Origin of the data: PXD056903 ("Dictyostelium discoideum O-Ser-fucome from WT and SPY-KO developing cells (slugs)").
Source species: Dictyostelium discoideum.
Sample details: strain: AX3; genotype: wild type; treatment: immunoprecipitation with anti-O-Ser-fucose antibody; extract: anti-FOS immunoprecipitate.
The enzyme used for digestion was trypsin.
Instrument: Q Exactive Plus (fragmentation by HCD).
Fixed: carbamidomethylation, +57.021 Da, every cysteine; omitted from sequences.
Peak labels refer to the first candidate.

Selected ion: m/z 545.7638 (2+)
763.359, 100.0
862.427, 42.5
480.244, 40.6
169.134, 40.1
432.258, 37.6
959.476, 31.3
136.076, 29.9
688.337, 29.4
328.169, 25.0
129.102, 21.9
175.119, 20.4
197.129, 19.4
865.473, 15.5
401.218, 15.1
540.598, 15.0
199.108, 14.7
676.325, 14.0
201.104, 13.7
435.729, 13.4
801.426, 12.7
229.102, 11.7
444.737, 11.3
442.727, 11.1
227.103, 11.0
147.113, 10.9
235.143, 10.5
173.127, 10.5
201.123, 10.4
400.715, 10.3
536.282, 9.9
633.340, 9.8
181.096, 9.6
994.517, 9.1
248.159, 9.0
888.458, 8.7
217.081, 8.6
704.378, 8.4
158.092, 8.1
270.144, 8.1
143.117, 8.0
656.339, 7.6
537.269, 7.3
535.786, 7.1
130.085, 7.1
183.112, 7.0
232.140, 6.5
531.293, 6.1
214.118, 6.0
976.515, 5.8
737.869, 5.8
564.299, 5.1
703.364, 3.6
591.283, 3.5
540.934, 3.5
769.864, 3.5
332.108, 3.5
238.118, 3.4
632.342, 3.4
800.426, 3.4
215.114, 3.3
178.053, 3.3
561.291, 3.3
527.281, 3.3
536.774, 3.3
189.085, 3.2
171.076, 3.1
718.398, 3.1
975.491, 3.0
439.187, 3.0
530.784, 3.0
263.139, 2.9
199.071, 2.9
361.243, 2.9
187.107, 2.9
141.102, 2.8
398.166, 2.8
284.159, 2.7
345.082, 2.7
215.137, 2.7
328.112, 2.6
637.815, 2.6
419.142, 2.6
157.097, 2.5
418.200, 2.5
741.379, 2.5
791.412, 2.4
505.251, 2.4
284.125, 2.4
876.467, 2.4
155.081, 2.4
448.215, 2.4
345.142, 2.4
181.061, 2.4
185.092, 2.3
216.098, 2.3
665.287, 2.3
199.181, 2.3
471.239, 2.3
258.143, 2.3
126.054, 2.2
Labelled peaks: 175.119 is y1, 232.140 is y2, 432.258 is y4, 676.325 is y6, 763.359 is y7, 862.427 is y8, 959.476 is y9, 480.244 is y9++, 229.102 is b2, 328.169 is b3, 158.092 is y1-NH3, 215.114 is y2-NH3, 471.239 is y9-H2O++, 201.104 is a2, 258.143 is int SLG, 284.159 is int PVS, 332.108 is int SED, 419.142 is int SEDS
Sequence: MPVSEDSLGR
Certainty: 0.99
Modified residues: none | Molecular formula: C44H75N13O17S | Precursor mass error: +0.5 ppm | Cleavages seen: 7 of 9 | Protein match: V-type proton ATPase subunit B (vatB, Q76NU1) | Organism: Dictyostelium discoideum